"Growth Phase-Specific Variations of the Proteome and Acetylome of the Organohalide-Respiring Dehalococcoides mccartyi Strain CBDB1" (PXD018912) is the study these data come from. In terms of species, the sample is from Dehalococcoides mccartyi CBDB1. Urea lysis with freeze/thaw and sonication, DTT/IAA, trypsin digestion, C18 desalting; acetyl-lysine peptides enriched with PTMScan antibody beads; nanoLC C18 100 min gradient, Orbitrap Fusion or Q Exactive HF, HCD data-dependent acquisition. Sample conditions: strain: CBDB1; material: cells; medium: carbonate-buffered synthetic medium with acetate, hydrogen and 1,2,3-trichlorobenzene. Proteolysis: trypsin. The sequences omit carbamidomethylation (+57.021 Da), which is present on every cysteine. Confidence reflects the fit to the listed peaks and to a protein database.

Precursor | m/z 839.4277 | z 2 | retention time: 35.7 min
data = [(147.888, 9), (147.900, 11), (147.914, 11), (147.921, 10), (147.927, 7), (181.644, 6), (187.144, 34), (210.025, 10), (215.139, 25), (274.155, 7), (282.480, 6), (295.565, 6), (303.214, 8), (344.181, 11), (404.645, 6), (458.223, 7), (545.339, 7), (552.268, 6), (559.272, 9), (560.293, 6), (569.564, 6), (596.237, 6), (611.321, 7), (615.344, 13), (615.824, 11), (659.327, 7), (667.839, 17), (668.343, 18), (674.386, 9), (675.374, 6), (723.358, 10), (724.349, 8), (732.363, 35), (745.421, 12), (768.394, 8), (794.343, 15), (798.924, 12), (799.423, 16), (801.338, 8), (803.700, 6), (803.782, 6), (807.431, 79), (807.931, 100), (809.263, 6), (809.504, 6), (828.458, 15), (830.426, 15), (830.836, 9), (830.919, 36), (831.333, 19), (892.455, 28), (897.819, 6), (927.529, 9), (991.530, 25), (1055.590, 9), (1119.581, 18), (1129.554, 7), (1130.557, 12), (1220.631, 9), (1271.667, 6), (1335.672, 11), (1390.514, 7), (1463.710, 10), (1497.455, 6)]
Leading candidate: TLENTQVM[Oxidation]AEELRK (prob. 0.99)
Calculated monoisotopic mass: 1676.8403 Da
Error: +0.3 ppm
Bond coverage: 10 of 13
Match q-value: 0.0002
Species: Dehalococcoides mccartyi
Observed mass: 1676.841 Da
Residues whose order the peaks leave open: T1-L2, E11-L12, R13-K14
Fragment assignments:
p-CH4SO 2+ iso1	807.931
p-CH4SO 2+	807.431
p-NH3 2+	830.919
y12 2+	732.363
a2	187.144
y7	892.455
y8	991.530
b2	215.139
y11 2+ iso1	668.343
y9	1119.581
y11 2+	667.839
p-H2O 2+	830.426
y7-CH4SO	828.458
y6	745.421
b3	344.181
y12-H2O 2+	723.358
y12	1463.710
y10	1220.631
y8-CH4SO	927.529
y9-CH4SO	1055.590
b5	559.272
y5	674.386
y2	303.214
b7-H2O	768.394
b4	458.223
y4	545.339
y11-NH3 2+	659.327
y9 2+	560.293